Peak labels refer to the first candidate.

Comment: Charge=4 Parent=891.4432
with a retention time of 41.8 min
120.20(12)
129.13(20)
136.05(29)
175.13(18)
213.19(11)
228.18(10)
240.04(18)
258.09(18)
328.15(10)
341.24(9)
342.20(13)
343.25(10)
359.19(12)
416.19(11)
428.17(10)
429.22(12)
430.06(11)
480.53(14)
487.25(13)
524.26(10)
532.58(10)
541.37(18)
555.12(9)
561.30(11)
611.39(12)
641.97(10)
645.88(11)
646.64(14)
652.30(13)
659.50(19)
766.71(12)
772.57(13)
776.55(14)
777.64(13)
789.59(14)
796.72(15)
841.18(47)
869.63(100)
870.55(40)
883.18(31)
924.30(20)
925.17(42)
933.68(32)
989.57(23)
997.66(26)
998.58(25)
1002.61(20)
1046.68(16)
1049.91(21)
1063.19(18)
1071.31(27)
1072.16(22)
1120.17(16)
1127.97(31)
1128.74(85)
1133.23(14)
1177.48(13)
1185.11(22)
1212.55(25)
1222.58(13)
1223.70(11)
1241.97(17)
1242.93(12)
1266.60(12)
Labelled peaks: 120.20 = immonium F | 129.13 = y1-H2O | 136.05 = immonium Y | 240.04 = b2-H2O | 258.09 = b2 | 341.24 = b3-H2O or y3-H2O | 342.20 = y3-NH3 or b3-NH3 | 359.19 = y3 or b3 | 428.17 = b4-H2O | 429.22 = b4-NH3 | 480.53 = y8++ | 541.37 = b5-H2O or b10++ | 652.30 = y5 | 789.59 = y6 | 841.18 = y15++ | 869.63 = y16++ | 933.68 = y17++ | 997.66 = y18++ | 1046.68 = y9 | 1071.31 = y19++ | 1127.97 = y20++ | 1177.48 = b11-H2O | 1185.11 = y21++ | 1241.97 = y22++
Best match: QETSLSGSQYNINFQQGPSISLHSGLHHRPDK
ID confidence: 0.99
Runners-up: none close
PTMs: none | Precursor mass error: +2.5 ppm | Share of listed intensity explained: 43% | Protein match: Cyclin-T2 (CCNT2, O60583) | Position in protein: 368-399 | Organism: Homo sapiens | Observed mass: 3561.744 Da | Order not fixed by the main ion series: Q1-E2, T3-Y10, P18-H23, G25-L26, H28-K32

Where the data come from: The sample comes from Homo sapiens. Sample details: strain: HEK; material: cell lysate; extract: GFP-Trap immunoprecipitation, on-bead trypsin/LysC digest; time: 2 days after transfection. Protein digestion was performed with trypsin. Fragmentation: HCD; instrument: Orbitrap Fusion. Low-resolution MS/MS; allow 0.5 m/z on fragment masses.